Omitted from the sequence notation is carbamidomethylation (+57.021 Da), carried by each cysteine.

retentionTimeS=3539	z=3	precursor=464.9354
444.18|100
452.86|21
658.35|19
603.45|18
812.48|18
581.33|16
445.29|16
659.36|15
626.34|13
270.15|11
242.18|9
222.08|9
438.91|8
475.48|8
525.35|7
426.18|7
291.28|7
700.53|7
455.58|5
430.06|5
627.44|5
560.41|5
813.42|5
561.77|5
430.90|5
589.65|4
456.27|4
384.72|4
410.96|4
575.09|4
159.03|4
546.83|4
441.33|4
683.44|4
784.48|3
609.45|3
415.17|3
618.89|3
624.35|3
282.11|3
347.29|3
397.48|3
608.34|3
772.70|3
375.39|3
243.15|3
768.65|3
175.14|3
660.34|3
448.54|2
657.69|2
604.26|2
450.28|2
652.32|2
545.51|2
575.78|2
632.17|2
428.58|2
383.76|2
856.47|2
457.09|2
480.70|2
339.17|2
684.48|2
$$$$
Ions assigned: [(175.14, "y1 +R"), (444.18, "y4 +PTA"), (581.33, "y5 +H"), (618.89, "y11(2+)"), (525.35, "b5"), (626.34, "b6 +T"), (812.48, "b7 +W"), (475.48, "b8(2+) +H"), (608.34, "b6-18"), (159.03, "immonium W"), (445.29, "y4 iso1"), (627.44, "b6 iso1"), (813.42, "b7 iso1")]
What it could be:
1. RVGIVTWHPTAR, 0.98
Modifications: none
Chemical formula: C63H101N21O15
Calculated mass: 1391.7786 Da
Bond coverage: 6 of 11
Observed mass: 1391.784 Da
Order not shown by the fragments: V2-V5, P9-A11

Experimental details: The sample was taken from Canis lupus familiaris. The study asks how the exocyst subunit Exoc5, needed for ciliogenesis, affects the number and protein content of extracellular vesicles released by kidney tubule (MDCK) cells. Vesicles from control, Exoc5 knockdown and EXOC5 overexpressing MDCK cells, each in triplicate, were analysed by shotgun proteomics. Recorded for this sample: strain: MDCK; material: extracellular vesicles from conditioned medium; medium: MEM with 5% exosome-depleted FBS; extract: ultracentrifugation pellet, tryptic digest. Digested with trypsin. Note that the instrument was LTQ Orbitrap Elite. Fragment masses are of low resolution, good to about 0.5 m/z.